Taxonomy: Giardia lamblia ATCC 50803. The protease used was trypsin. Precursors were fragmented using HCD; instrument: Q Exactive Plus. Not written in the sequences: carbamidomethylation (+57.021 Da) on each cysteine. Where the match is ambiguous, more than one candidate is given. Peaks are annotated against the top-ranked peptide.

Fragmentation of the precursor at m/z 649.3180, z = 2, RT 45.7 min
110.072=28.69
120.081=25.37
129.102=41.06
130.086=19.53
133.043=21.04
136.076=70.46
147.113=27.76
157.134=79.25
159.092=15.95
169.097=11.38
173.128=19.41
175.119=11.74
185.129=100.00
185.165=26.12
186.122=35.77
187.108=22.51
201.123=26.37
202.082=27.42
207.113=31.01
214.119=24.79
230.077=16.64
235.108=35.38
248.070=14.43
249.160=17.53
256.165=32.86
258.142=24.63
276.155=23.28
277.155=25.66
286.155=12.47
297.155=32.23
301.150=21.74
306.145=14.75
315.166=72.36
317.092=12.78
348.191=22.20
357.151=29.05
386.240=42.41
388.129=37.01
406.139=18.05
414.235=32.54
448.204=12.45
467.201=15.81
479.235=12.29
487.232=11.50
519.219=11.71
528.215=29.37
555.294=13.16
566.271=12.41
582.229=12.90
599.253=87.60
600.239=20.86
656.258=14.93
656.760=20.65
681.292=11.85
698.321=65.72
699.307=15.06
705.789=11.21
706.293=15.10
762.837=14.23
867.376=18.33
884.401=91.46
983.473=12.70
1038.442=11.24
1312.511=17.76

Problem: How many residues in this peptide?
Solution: It contains 12 residues.

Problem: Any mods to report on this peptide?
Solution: No modification to report.

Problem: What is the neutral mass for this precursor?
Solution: 1296.621 Da, from (m/z − 1.00728) × 2.

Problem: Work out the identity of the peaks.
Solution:
| m/z | ion |
|---|---|
| 884.401 | y8 |
| 599.253 | y6 |
| 315.166 | b3 |
| 698.321 | y7 |
| 386.240 | a4 |
| 414.235 | b4 |
| 297.155 | b3-H2O |
| 528.215 | y5 |
| 357.151 | y3 |
| 110.072 | H immonium |
| 202.082 | y2-H2O |
| 201.123 | b2 |
| 301.150 | internal SNV |
| 173.128 | a2 |
| 867.376 | y8-NH3 |
| 159.092 | W immonium |
| 582.229 | y6-NH3 |
| 983.473 | y9 |
| 681.292 | y7-NH3 |
| 487.232 | internal SNVW |

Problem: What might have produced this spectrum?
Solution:
#1 ISNVWVAGNHSN | 99%

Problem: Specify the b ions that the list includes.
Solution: b2, b3 and b4.

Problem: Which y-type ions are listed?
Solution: y3, y5, y6, y7, y8 and y9.

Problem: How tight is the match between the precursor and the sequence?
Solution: Theory gives m/z 649.3178; the error is then +0.3 ppm.

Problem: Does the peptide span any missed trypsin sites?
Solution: Missed sites: 0.